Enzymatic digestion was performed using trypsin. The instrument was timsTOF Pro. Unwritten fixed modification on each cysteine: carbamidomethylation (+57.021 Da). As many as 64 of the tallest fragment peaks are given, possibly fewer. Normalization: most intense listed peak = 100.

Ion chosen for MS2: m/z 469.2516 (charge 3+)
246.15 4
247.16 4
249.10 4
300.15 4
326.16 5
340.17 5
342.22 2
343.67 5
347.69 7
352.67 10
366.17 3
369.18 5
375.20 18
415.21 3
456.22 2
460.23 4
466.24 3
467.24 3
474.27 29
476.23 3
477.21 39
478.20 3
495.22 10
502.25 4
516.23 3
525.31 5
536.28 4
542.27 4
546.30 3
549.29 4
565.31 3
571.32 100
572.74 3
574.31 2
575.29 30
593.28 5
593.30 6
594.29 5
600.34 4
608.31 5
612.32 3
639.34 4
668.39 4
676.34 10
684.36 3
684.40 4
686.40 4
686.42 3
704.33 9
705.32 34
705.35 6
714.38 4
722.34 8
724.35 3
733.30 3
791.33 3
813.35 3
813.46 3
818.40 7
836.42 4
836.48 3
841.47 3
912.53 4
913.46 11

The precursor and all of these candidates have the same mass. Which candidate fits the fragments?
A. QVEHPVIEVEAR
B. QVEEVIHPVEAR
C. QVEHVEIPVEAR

Option C, QVEHVEIPVEAR. Matched b and y ions per candidate: 5 for A, 5 for B and 10 for C.

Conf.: very high, 99%
Peaks accounted for: 246.15 y2, 352.67 b6-H2O^2, 375.20 y3, 474.27 y4, 476.23 b4-H2O, 477.21 b4-NH3, 495.22 internal-EHVE, 571.32 y5, 575.29 b5-H2O, 593.30 b5, 639.34 y11^2, 684.40 y6, 704.33 b6-H2O, 705.32 b6-NH3, 722.34 b6, 813.46 y7, 818.40 b7-NH3, 912.53 y8